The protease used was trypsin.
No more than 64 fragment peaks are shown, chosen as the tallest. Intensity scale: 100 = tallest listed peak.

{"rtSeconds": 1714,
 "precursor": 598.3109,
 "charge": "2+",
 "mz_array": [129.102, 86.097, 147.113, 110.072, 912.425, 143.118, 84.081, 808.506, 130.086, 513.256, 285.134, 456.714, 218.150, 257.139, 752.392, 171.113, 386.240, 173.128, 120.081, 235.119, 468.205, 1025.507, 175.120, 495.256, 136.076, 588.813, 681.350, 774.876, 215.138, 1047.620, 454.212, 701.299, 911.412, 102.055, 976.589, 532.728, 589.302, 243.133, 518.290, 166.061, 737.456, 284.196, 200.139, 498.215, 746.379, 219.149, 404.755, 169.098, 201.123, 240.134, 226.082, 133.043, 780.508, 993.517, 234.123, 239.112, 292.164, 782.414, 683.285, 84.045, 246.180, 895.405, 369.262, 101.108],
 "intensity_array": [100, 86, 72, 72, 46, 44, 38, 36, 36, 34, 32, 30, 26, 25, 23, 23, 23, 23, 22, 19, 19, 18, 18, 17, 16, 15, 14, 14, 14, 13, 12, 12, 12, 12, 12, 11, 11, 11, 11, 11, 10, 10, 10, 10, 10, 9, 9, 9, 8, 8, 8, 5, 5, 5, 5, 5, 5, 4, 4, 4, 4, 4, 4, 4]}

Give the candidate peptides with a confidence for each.
GIIC[+57.0215]AYKQDK (firm, 99%)

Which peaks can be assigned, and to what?
84.045 = imm(Q-NH3), 84.081 = imm(K-NH3), 86.097 = imm(L/I), 101.108 = imm(K), 129.102 = y1-H2O, 130.086 = y1-NH3, 133.043 = imm(C(cam)), 136.076 = imm(Y), 143.118 = a2, 147.113 = y1, 171.113 = b2, 284.196 = b3, 456.714 = y7 2+, 513.256 = y8 2+, 518.290 = y4, 589.302 = p-H2O 2+, 681.350 = y5, 752.392 = y6, 912.425 = y7, 1025.507 = y8

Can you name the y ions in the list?
y1, y4, y5, y6, y7 and y8.

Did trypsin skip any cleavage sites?
The sequence shows 1: after K7.